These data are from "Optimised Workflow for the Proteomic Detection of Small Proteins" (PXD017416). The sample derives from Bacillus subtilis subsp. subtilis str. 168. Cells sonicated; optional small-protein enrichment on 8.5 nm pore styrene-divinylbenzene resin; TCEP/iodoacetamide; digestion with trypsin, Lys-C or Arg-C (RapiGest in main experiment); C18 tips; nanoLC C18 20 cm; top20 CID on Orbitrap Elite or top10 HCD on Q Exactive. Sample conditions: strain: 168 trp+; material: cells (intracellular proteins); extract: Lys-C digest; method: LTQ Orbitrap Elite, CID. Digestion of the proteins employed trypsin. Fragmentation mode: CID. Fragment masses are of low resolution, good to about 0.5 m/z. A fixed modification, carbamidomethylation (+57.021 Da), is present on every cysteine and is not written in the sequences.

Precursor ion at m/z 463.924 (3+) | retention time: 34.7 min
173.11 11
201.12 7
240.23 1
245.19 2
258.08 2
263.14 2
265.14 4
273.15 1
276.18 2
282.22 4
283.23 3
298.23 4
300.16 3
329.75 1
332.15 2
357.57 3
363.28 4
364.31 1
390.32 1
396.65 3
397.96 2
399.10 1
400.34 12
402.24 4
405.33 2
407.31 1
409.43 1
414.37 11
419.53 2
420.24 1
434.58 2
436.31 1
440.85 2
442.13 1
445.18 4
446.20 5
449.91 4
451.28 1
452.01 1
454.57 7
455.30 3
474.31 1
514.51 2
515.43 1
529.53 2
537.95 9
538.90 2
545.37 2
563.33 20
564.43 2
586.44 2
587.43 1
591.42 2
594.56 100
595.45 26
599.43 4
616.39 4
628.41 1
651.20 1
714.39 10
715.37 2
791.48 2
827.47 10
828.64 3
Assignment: SIRIEDIVTSEK
Confidence in the match: 99%
Molecular formula: C59H104N16O22
Monoisotopic mass: 1388.7511 Da
Explained intensity: 30%
Bond coverage: 5 of 11
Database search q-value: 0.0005
Protein match: Citrate synthase 2 (citZ, P39120)
Termini: one end was not made by the enzyme
Stretches of unproven order: S1-I2, R3-E5, V8-T9, S10-K12
Peak annotations:
363.28: y3
563.33: y5
282.22: y5(2+)
201.12: b2
599.43: b5
300.16: b5(2+)
714.39: b6
827.47: b7
414.37: b7(2+)
514.51: b9(2+)
258.08: y2-H2O
446.20: y4-H2O
173.11: a2
364.31: y3 M+1
564.43: y5 M+1
715.37: b6 M+1
828.64: b7 M+1